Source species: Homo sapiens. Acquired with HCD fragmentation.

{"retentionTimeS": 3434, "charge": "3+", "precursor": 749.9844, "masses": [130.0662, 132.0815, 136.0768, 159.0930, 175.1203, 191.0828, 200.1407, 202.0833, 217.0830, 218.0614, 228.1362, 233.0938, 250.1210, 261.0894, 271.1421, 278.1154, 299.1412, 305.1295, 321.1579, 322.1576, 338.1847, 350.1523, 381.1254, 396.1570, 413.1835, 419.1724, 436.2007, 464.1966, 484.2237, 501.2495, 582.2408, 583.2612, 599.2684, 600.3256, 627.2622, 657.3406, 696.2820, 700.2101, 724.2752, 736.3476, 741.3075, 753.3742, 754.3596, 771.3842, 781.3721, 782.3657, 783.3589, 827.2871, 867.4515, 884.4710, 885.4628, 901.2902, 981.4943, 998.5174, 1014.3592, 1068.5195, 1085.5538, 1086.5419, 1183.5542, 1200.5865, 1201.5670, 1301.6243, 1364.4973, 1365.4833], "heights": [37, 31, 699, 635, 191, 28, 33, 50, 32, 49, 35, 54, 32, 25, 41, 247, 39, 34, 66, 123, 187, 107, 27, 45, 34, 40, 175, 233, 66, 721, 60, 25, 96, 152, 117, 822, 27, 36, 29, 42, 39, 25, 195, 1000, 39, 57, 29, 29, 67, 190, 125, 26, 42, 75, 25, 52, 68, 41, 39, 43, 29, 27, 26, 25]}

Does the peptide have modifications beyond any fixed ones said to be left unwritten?
Yes. Modification(s): carbamidomethylation on C5 and carbamidomethylation on C6.

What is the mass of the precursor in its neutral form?
2246.931 Da, where the mass equals 3 times (m/z − 1.00728).

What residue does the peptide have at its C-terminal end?
Arginine, i.e. R.

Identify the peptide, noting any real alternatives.
YWYNC[+57.0215]C[+57.0215]TDSNLNGVYYR
How sure: 0.98

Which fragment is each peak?
136.0768: immonium Y, 159.0930: immonium W, 175.1203: y1+, 200.1407: int(NL-CO), 202.0833: int(SN), 217.0830: int(TD), 228.1362: int(NL), 250.1210: int(YN-CO), 271.1421: int(NGV), 278.1154: int(YN), 321.1579: y2-NH3+, 322.1576: a2+, 338.1847: y2+, 350.1523: b2+, 464.1966: int(WYN), 484.2237: y3-NH3+, 501.2495: y3+, 599.2684: a4+, 600.3256: y4+, 627.2622: b4+, 657.3406: y5+, 754.3596: y6-NH3+, 771.3842: y6+, 867.4515: y7-NH3+, 884.4710: y7+, 981.4943: y8-NH3+, 998.5174: y8+, 1068.5195: y9-NH3+, 1085.5538: y9+, 1183.5542: y10-NH3+, 1200.5865: y10+, 1301.6243: y11+

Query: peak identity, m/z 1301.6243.
You are looking at y11+ at m/z 1301.6243, which corresponds to the last 11 residues (TDSNLNGVYYR), charge 1+.

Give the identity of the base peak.
m/z 771.3842 is y6+: the last 6 residues (NGVYYR), charge 1+.

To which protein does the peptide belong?
Angiopoietin-related protein 7 (ANGPTL7, O43827), residues 293 to 309.

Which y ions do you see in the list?
y1, y2, y3, y4, y5, y6, y7, y8, y9, y10 and y11.